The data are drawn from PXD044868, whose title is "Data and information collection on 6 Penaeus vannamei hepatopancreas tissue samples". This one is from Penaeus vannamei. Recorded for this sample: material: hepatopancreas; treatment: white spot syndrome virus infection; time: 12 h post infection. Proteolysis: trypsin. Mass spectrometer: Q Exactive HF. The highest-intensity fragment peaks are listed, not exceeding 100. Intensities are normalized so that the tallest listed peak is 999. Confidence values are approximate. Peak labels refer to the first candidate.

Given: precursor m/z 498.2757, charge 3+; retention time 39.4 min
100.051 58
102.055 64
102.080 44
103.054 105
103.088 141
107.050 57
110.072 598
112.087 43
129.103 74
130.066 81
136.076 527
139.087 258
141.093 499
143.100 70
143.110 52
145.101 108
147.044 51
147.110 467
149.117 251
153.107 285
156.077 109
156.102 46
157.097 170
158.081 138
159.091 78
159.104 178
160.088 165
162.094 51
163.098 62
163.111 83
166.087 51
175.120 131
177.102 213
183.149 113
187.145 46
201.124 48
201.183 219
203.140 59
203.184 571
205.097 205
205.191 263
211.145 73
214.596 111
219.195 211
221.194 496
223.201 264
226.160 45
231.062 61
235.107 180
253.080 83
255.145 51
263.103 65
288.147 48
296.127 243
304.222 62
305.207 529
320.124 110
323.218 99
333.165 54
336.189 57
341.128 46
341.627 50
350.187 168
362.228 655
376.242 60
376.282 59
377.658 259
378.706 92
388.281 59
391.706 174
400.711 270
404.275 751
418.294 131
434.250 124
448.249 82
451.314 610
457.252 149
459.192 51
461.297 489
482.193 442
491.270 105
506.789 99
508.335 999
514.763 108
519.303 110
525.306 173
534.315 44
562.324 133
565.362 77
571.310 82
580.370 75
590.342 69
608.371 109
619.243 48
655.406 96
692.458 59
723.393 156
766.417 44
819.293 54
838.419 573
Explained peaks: 451.314 is y1 +K[iTRAQ8plex] | 226.160 is y1^2 | 508.335 is y2 +G | 655.406 is y3 +F | 404.275 is b1 +[iTRAQ8plex]-V | 461.297 is b2 +G | 608.371 is b3 +F | 723.393 is b4 +D | 838.419 is b5 +D | 376.282 is a1 | 580.370 is a3 | 320.124 is internal GFD | 305.207 is cleaved tag
Likeliest peptide: [iTRAQ8plex]-VGFDDFGK[iTRAQ8plex] [0.90]
Modified residues: an iTRAQ 8-plex tag on the N-terminus and an iTRAQ 8-plex tag on K8
Matched intensity: 26%
Backbone bonds with an ion: 7 of 7
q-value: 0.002
Source protein: Xanthine dehydrogenase (C7M84_013571, A0A3R7NW33)
Location: 800-807
Species: Penaeus vannamei
Neutral mass: 1491.805 Da
Residues whose order the peaks leave open: none